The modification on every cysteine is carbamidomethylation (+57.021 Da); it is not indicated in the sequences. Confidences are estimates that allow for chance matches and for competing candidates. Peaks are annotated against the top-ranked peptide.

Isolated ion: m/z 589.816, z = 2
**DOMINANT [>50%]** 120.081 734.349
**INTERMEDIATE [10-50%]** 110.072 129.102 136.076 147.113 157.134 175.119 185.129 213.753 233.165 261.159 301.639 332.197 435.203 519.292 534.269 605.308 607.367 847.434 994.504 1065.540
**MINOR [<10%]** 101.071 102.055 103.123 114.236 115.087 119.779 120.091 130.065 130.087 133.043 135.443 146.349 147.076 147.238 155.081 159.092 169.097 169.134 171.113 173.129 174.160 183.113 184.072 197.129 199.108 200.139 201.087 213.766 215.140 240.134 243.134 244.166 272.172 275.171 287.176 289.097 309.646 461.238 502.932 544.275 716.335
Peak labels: 147.113 (y1) | 275.171 (y3) | 435.203 (y4) | 534.269 (y5) | 605.308 (y6) | 734.349 (y7) | 847.434 (y8) | 994.504 (y9) | 1065.540 (y10) | 185.129 (b2) | 332.197 (b3) | 129.102 (y1-H2O) | 130.087 (y1-NH3) | 200.139 (y2-H2O) | 716.335 (y7-H2O) | 157.134 (a2) | 171.113 (internal AV) | 201.087 (internal EA) | 215.140 (internal IE-CO) | 233.165 (internal FI-CO) | 243.134 (internal IE) | 261.159 (internal FI) | 289.097 (internal CGA) | 461.238 (internal AFIE) | 102.055 (immonium E) | 120.081 (immonium F) | 133.043 (immonium C(cam))
First choice: LAFIEAVCGAK
Confidence: 0.99
Other contenders: nothing close
Modified residues: only the fixed ones; Formula: C53H87N13O15S; Theoretical neutral mass: 1177.6165 Da; Cleavages seen: 9 of 10; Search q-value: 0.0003; Order taken from the database: G9-A10

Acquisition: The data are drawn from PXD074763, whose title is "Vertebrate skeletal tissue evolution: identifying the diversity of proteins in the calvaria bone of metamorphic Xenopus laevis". The sample under study is from Xenopus laevis. The sample: material: calvaria bone (frontoparietal); time: stage NF60 (metamorphic tadpole). Proteins were digested with trypsin. Source instrument: Q Exactive HF-X. Fragment m/z values are singly charged equivalents where a charge could be assigned, and as recorded otherwise.